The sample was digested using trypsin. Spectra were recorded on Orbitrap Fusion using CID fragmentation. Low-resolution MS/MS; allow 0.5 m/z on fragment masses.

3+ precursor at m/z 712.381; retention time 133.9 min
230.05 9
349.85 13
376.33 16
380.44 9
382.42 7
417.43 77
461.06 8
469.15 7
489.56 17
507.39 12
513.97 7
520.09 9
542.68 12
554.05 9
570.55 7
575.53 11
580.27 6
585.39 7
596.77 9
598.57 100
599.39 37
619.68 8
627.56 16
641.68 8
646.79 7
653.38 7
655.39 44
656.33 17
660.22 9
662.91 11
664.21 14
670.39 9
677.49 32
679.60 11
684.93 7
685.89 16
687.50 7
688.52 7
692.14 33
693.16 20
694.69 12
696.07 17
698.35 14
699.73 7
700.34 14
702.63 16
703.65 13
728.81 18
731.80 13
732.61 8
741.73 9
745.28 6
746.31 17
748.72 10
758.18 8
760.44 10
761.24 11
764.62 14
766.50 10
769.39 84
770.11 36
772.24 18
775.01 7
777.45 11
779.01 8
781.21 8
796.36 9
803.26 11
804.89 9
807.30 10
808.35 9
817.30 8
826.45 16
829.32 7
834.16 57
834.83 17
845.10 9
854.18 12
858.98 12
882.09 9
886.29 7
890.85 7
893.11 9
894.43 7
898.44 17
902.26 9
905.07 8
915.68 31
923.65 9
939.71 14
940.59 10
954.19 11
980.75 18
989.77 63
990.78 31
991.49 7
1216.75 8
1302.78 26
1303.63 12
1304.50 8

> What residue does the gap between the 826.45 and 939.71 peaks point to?
The separation is 113.26, consistent with leucine or isoleucine (L/I) at residue mass 113.08.

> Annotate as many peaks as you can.
469.15 y3 +YMR, 598.57 y4 +E, 826.45 y6 +LD, 939.71 y7 +I, 1302.78 y10 +SYL, 417.43 b3++ +[TMT6plex]-MK[TMT6plex]D, 461.06 b4++ +S, 542.68 b5++ +Y, 655.39 b7++ +LI, 769.39 b9++ +LD, 834.16 b10++ +E, 915.68 b11++ +Y, 580.27 y4-H2O, 599.39 y4 13C, 940.59 y7 13C, 1303.63 y10 13C

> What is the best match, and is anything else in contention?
{"[TMT6plex]-MK[TMT6plex]DSYLILDEYMR": "confident"}

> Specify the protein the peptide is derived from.
S-adenosylmethionine-dependent nucleotide dehydratase RSAD2 (RSAD2, Q8WXG1), residues 297 to 309.